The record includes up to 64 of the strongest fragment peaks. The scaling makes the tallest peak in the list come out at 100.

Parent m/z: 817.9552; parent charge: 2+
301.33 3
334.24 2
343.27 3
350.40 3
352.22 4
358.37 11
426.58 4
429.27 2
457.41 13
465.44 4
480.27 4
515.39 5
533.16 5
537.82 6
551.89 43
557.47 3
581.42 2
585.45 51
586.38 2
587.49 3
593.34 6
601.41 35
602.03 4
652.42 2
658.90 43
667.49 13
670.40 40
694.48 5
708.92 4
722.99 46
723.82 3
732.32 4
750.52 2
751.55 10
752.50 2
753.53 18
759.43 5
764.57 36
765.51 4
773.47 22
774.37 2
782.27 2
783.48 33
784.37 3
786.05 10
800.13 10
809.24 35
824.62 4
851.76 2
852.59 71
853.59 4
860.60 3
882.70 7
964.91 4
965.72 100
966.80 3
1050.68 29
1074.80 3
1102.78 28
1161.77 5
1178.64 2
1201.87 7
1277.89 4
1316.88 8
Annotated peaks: 301.33: y3-H2O+, 358.37: b1+, 457.41: b2+, 515.39: y5-H2O+, 551.89: b8++, 557.47: a3+, 585.45: b3+, 586.38: b3+ M+1, 601.41: b9++, 652.42: y6-H2O+, 658.90: b10++, 670.40: y6+, 722.99: b11++, 753.53: b5+, 773.47: b12++, 783.48: y7+, 784.37: y7+ M+1, 809.24: precursor-H2O++, 824.62: a6+, 852.59: b6+, 853.59: b6+ M+1, 882.70: y8+, 965.72: b7+, 966.80: b7+ M+1, 1050.68: y10+, 1074.80: a8+, 1102.78: b8+, 1161.77: y11-NH3+, 1178.64: y11+, 1201.87: b9+, 1277.89: y12+, 1316.88: b10+
Candidates, best first:
1. [+229.1629]-QVQPAVLHVDQTA	99%
Elemental formula: C69[13C]4H120N19[15N]O22
Precursor mass error: -2.0 ppm
Share of listed intensity explained: 80%
Backbone bonds with an ion: 11 of 12
Neutral mass: 1633.896 Da

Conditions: organism=Mus musculus. Whole hearts lysed in SDS buffer, reduced/alkylated, methanol/chloroform precipitated, Lys-C/trypsin digested, TMT 10-plex labelled, basic reversed-phase fractionated into 24 fractions, LC-MS/MS on Orbitrap Fusion. Digestion enzyme: trypsin. Acquisition: CID on Orbitrap Fusion. Fragments were measured at unit resolution, so match them within 0.5 m/z.